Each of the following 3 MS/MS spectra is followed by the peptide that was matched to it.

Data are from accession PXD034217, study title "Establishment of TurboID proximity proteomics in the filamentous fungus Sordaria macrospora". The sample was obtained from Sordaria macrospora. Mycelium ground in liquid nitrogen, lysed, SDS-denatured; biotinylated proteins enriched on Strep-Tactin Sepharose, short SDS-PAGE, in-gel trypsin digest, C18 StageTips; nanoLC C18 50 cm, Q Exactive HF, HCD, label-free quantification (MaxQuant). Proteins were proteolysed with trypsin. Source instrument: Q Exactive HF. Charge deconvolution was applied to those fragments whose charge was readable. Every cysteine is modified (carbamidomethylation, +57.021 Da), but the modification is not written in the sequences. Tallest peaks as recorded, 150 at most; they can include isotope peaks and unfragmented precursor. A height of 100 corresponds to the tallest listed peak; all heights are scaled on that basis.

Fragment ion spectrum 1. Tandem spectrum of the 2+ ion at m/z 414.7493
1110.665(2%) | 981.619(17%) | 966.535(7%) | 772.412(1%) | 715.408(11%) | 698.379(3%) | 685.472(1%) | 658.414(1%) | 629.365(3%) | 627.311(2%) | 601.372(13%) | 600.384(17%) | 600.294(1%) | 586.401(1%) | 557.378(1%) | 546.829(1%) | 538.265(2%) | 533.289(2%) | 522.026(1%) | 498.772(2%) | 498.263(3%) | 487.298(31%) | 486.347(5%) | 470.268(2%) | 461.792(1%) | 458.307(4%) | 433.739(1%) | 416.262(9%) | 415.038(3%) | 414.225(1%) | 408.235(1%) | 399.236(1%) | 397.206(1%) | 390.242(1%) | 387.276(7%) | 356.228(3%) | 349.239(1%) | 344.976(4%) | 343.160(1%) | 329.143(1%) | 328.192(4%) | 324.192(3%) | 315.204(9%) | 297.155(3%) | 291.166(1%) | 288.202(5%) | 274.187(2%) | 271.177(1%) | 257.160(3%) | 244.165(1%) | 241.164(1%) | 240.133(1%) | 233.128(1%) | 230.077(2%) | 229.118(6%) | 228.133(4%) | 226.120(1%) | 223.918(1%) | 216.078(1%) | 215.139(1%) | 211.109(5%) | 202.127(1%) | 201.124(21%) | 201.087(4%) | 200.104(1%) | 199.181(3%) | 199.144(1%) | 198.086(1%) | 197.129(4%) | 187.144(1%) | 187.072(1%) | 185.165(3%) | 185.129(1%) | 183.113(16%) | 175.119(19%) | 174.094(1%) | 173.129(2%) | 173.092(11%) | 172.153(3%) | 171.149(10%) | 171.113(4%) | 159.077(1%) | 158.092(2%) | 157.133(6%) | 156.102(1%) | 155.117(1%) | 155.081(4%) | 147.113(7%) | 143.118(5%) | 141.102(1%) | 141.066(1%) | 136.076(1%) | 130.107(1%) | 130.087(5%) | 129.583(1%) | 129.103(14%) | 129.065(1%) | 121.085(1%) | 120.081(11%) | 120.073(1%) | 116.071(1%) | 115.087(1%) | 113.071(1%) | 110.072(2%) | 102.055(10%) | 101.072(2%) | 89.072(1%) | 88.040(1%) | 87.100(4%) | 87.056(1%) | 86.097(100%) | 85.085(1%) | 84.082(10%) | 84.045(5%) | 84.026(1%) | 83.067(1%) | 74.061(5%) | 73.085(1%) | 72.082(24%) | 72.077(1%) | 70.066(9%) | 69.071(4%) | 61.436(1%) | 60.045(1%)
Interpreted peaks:
imm L/I: 86.097
imm V: 72.082
a2: 201.124
y1: 175.119
y5: 600.384
y6: 715.408
y3: 387.276
b2: 229.118
b2-H2O: 211.109
y4: 486.347
imm L/I 13C: 87.100
y2-NH3: 257.160
y6-NH3: 698.379
y1-NH3: 158.092
y2: 274.187
int DN: 230.077
imm D: 88.040
a2 13C: 202.127
int DNV: 329.143
imm V 13C: 73.085
imm N: 87.056
b3: 343.160
Putative IDs:
* LDNVLVR - 99%
Modifications: none | Theoretical neutral mass: 827.4865 Da | Error: -3.0 ppm | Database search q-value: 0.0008 | Organism: Sordaria macrospora

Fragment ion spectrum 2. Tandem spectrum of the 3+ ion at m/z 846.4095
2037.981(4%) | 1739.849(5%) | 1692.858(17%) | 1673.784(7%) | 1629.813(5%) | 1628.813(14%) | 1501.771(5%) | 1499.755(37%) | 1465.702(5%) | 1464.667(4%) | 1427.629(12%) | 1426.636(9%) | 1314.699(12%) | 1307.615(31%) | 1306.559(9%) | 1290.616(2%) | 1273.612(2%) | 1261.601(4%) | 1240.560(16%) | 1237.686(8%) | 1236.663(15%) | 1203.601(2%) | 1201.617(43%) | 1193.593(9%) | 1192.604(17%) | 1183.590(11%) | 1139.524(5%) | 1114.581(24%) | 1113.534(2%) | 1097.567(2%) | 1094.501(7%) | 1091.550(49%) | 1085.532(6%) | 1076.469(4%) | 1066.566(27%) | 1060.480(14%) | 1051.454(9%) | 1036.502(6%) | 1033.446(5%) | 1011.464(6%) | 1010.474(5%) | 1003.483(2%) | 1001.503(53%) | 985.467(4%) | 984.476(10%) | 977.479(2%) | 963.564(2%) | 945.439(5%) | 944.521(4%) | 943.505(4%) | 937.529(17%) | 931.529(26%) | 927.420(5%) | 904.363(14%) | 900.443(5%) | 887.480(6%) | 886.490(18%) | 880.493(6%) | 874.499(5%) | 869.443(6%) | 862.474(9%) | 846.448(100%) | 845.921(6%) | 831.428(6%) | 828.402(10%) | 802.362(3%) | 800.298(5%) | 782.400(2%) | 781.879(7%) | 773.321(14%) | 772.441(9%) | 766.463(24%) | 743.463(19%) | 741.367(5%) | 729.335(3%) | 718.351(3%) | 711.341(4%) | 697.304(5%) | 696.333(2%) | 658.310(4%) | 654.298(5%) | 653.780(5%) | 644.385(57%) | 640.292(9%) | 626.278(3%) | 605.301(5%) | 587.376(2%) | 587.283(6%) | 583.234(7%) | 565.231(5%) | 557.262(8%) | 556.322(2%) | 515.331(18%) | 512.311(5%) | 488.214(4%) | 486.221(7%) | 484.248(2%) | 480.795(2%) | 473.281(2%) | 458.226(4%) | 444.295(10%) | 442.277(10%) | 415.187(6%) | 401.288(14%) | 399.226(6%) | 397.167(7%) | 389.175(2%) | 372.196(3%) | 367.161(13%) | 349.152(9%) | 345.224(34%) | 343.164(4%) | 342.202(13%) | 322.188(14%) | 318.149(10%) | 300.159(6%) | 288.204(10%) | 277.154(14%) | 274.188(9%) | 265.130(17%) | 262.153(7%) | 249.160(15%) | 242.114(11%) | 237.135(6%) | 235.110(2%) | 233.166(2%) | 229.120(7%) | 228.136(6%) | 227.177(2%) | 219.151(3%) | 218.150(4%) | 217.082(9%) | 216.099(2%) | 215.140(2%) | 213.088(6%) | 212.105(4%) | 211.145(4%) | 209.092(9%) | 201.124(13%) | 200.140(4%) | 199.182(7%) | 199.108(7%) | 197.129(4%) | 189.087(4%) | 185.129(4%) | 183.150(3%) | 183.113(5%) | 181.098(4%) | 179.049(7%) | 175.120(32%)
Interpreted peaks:
y9: 1001.503
y11: 1201.617
y3: 345.224
y1: 175.120
y10: 1114.581
y5: 515.331
y12: 1314.699
y4: 444.295
y9-NH3: 984.476
y2: 274.188
y7: 772.441
b7-H2O: 640.292
int PTSEAA: 557.262
int PTSEA: 486.221
int TPT: 300.159
y8-NH3: 869.443
b10-H2O: 927.420
int LDN: 343.164
b7: 658.310
b8-H2O: 711.341
b11: 1076.469
b5: 458.226
b8: 729.335
y10-NH3: 1097.567
Putative IDs:
* ATPTSEAATDMFLSLDNQEAVAVR - 90%
Modifications: none | Theoretical neutral mass: 2536.2115 Da | Error: -1.9 ppm | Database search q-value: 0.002 | Organism: Sordaria macrospora

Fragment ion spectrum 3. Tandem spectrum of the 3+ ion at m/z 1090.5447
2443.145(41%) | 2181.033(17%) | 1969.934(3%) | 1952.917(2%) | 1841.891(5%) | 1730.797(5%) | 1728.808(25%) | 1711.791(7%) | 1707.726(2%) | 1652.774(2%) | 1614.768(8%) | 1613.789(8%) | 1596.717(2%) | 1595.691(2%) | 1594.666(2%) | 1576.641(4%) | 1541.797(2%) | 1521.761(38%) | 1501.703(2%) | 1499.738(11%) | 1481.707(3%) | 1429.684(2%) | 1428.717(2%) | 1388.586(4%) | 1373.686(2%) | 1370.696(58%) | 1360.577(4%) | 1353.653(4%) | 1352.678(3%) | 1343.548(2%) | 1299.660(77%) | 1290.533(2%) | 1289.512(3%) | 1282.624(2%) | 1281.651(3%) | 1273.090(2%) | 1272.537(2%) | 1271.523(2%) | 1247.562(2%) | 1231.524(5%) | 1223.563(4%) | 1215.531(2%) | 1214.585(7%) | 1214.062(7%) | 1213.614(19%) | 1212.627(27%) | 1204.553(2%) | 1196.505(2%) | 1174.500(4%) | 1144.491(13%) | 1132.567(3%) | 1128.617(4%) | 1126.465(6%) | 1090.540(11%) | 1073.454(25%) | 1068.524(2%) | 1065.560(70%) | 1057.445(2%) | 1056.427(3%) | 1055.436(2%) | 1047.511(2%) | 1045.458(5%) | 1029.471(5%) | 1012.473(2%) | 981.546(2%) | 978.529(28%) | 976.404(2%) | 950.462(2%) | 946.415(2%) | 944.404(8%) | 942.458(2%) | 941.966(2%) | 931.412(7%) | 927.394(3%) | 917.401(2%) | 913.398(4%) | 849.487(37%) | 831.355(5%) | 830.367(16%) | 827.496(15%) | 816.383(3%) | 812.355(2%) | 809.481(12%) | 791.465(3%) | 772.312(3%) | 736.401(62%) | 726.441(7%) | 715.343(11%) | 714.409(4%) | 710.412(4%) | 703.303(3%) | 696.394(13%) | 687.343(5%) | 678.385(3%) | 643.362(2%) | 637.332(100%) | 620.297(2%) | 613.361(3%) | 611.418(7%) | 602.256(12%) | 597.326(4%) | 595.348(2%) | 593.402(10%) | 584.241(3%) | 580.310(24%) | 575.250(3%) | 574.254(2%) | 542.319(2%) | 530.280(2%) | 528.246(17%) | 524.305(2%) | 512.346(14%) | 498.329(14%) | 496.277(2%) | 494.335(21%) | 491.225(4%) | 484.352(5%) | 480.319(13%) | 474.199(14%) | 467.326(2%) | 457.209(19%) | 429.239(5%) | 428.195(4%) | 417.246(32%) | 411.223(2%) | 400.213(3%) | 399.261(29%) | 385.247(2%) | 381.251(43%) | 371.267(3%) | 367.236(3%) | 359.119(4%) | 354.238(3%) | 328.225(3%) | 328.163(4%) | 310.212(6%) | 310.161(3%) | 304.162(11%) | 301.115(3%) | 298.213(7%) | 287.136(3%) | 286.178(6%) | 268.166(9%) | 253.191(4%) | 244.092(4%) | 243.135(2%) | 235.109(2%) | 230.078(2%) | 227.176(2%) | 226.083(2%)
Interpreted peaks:
y5: 637.332
y11: 1299.660
y9: 1065.560
y6: 736.401
y12: 1370.696
b4-H2O: 381.251
y22: 2443.145
y7: 849.487
y3: 417.246
b4: 399.261
y8: 978.529
y10: 1212.627
y15: 1728.808
y4: 580.310
b5-H2O: 494.335
b8: 827.496
int PGFGD: 474.199
b5: 512.346
int PGFGDQ: 602.256
b8-H2O: 809.481
y2: 304.162
p+++: 1090.540
y13: 1499.738
b6-H2O: 593.402
int ALT-H2O: 268.166
y14: 1613.789
b7: 726.441
b6: 611.418
b3: 298.213
y15-NH3: 1711.791
int LTI-H2O: 310.212
int ALT: 286.178
a5: 484.352
y16: 1841.891
int TIVD: 429.239
int DQ: 244.092
int DNE: 359.119
a4: 371.267
y12-H2O: 1352.678
y2-NH3: 287.136
int GDQ: 301.115
int LTI: 328.225
y5-H2O++: 310.161
y11-H2O: 1281.651
int DN: 230.078
y11-NH3: 1282.624
int SF: 235.109
int EI: 243.135
y17-NH3: 1952.917
Putative IDs:
* IALTIVDTPGFGDQIDNEASFSEIVGYLER - 99%
Modifications: none | Theoretical neutral mass: 3268.6140 Da | Error: -0.5 ppm | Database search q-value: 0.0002 | Organism: Sordaria macrospora